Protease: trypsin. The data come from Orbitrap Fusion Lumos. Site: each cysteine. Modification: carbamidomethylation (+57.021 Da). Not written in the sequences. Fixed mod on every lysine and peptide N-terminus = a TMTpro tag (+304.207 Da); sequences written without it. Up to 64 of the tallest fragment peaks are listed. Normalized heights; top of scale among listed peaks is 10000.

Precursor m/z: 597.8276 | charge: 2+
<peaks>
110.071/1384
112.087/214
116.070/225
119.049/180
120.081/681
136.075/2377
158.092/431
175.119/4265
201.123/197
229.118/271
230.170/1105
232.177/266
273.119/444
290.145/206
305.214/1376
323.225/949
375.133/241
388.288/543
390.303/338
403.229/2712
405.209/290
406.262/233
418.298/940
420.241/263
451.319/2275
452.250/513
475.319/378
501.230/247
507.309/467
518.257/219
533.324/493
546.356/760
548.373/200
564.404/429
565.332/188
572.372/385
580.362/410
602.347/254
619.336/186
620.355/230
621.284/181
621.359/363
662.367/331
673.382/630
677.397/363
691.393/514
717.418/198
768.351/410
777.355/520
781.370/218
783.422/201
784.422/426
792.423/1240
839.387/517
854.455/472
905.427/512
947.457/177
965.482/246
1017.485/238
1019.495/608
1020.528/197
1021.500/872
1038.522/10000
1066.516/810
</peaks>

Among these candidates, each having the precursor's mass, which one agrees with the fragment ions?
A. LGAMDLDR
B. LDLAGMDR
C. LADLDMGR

Final answer: A, LGAMDLDR. How many b and y ions match? 11 for A, 6 for B and 4 for C.

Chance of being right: 0.99
Assignments:
imm R-NH3	112.087
y1-NH3	158.092
y1	175.119
y2-NH3	273.119
y2	290.145
intact tag	305.214
internal-GAMD	375.133
a1	390.303
y3	403.229
b1	418.298
b2	475.319
y4-NH3	501.230
y4	518.257
b3	546.356
b4	677.397
y7	777.355
b5	792.423
b7	1020.528